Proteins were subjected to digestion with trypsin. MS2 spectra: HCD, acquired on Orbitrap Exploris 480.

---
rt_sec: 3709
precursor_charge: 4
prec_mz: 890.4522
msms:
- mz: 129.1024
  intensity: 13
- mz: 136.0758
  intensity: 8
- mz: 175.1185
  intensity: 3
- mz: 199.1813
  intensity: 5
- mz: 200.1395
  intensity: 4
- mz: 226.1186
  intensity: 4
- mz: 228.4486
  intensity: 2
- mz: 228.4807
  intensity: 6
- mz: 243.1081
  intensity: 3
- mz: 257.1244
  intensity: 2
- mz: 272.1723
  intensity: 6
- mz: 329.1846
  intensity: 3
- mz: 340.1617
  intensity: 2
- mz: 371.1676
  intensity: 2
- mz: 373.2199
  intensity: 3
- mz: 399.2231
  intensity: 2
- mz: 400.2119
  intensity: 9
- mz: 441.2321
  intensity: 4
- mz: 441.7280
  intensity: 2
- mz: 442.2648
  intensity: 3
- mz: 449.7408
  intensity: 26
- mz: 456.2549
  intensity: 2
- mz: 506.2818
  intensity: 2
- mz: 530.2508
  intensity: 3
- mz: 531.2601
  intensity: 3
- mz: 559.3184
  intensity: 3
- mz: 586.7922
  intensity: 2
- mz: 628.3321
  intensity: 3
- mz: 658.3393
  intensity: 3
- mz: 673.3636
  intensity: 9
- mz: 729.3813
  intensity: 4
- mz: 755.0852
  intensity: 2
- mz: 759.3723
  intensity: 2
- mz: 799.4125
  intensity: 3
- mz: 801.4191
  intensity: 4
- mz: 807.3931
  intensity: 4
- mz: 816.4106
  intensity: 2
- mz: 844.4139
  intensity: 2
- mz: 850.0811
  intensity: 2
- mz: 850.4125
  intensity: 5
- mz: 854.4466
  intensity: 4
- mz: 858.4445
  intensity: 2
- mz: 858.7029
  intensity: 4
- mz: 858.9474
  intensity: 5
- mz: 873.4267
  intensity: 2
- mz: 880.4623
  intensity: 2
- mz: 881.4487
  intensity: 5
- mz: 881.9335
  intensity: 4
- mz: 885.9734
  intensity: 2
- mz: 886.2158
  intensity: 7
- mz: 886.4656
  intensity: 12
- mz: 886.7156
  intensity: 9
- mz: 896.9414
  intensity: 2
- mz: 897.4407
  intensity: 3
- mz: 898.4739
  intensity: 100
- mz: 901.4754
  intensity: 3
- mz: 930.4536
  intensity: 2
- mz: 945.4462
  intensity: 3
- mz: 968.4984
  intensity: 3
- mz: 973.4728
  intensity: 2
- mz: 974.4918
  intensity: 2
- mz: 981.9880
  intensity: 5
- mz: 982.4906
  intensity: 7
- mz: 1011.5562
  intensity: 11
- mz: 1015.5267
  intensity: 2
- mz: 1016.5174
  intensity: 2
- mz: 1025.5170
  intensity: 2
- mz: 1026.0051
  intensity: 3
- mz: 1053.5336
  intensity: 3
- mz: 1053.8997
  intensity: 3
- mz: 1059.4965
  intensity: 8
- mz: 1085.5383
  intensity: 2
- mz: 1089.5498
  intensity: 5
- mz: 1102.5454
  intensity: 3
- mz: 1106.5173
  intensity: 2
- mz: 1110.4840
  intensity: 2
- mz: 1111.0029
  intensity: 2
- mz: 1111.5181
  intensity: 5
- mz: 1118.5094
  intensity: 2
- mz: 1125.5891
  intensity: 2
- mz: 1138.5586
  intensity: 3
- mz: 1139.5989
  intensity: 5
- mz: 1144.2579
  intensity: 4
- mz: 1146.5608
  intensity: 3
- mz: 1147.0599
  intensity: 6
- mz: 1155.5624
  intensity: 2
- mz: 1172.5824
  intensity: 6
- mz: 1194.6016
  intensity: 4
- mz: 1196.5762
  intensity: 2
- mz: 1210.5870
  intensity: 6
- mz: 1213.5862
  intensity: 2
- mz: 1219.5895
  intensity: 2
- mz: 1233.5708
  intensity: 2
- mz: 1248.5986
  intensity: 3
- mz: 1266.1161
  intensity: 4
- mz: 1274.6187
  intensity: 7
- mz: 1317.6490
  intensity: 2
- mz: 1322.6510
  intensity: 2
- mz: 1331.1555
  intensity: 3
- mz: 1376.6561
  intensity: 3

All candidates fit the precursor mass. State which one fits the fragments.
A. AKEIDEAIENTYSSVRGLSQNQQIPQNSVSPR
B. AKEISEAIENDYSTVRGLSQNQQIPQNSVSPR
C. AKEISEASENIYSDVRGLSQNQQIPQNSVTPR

The peptide is AKEISEASENIYSDVRGLSQNQQIPQNSVTPR (C).

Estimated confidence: 99%
Identified fragments:
y8: 898.47
y8^2: 449.74
y9: 1011.56
y6: 673.36
b10: 1059.50
immonium Y: 136.08
b23^2: 1274.62
b18^2 M+1: 982.49
b11: 1172.58
y2: 272.17
b22^2: 1210.59
b21^2 M+1: 1147.06
y8-NH3: 881.45
b23^3 M+1: 850.41
b18^2: 981.99
b20^2: 1089.55
b2: 200.14
int(PQ): 226.12
y8-NH3^2: 441.23
y7: 801.42
b23-NH3^2: 1266.12
b22^3: 807.39
b7: 729.38
b9: 945.45
y3: 373.22
b21^2: 1146.56
b4: 442.26
b24^2: 1331.16
int(QN): 243.11
y5: 559.32
b3: 329.18
b16^2 M+1: 897.44
b6: 658.34
y1: 175.12
b10^2: 530.25
int(QQ): 257.12
int(QNQ): 371.17
b8: 816.41
b19^2: 1025.52
int(PQN): 340.16
b16^2: 896.94
b12-H2O: 1317.65
b18-NH3^2: 973.47
b24-NH3^2: 1322.65
b23^3: 850.08
b11-NH3: 1155.56
y9^2: 506.28
y8-H2O: 880.46
b11^2: 586.79